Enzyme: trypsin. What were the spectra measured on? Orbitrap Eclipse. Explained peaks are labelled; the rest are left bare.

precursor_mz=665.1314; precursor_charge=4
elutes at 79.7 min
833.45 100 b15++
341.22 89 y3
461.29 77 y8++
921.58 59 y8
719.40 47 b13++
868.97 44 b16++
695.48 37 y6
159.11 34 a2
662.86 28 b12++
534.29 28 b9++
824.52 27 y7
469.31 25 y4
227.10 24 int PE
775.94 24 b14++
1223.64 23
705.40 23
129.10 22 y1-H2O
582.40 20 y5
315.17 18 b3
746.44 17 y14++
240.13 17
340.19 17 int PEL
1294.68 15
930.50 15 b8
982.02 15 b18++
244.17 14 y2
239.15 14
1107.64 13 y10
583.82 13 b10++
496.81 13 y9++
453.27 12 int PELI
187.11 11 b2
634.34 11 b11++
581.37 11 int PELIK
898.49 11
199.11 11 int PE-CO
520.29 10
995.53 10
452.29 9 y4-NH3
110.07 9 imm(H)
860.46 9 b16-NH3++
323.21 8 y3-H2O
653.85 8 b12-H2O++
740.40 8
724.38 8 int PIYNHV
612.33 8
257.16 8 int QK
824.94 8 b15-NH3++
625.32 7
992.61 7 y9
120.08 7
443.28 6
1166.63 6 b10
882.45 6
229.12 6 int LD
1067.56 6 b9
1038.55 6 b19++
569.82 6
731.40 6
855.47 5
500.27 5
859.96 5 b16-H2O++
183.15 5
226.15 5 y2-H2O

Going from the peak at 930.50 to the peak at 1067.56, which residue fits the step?
For a gap of 137.06, the match is histidine (H), with residue mass 137.06.

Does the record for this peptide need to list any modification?
No modifications to list.

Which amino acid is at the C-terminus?
It is lysine (K).

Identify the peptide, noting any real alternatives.
SVQKPIYNHVTGLLDAPELIKPPK
Conf.: confident, 99%
Also possible: none close

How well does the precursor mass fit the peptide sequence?
Calculation gives m/z 665.1311, hence an error of +0.5 ppm.

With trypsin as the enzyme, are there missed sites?
None present.